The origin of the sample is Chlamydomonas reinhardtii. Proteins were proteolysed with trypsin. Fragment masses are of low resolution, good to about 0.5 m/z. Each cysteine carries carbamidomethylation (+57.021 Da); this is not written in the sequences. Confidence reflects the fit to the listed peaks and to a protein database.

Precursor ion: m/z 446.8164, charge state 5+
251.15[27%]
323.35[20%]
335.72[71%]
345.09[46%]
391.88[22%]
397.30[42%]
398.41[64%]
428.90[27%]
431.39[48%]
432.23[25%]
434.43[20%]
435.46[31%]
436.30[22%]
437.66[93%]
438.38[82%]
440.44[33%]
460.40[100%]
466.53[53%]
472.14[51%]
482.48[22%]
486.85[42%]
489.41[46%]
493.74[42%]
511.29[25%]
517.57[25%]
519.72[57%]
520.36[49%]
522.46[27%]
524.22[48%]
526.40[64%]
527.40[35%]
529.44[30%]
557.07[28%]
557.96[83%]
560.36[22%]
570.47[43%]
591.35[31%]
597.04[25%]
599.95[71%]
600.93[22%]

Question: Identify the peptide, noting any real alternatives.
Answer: HLKEHHHICFGCNYHLK
Confidence: secure
Could also be: n/a

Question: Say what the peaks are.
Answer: 599.95 [y9^2]; 519.72 [y8^2 or b12^3]; 397.30 [y3]; 529.44 [y12^3]; 251.15 [b2]; 597.04 [b9^2]; 560.36 [y4]; 391.88 [b6^2]; 323.35 [b5^2]